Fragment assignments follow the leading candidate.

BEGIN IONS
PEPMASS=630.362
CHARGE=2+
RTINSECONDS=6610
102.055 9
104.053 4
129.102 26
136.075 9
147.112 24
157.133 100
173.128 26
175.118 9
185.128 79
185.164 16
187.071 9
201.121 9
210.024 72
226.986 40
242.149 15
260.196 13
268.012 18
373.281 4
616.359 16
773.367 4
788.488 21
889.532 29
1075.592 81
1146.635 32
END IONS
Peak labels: 147.112: y1 | 260.196: y2 | 373.281: y3 | 788.488: y7 | 889.532: y8 | 1075.592: y10 | 1146.635: y11 | 185.128: b2 | 242.149: b3 | 129.102: y1-H2O | 157.133: a2 | 187.071: int. GE | 102.055: immonium E
Assignment: IAGETSNTLLLK
Confidence: tentative
Other contenders: LAGETSNTLLLK, tentative
Measured neutral mass: 1258.709 Da

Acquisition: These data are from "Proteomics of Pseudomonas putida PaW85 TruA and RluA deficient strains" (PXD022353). Material from Pseudomonas putida KT2440 was analysed. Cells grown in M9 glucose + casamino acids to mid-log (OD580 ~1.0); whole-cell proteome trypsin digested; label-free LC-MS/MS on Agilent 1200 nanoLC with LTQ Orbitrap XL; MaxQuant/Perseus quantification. Conditions of this sample: strain: PaW85 (KT2440 isogenic); material: whole cells; genotype: rluA deletion; medium: M9 glucose + casamino acids; time: mid-log phase. Digestion of the proteins employed trypsin. Instrument used: LTQ Orbitrap XL.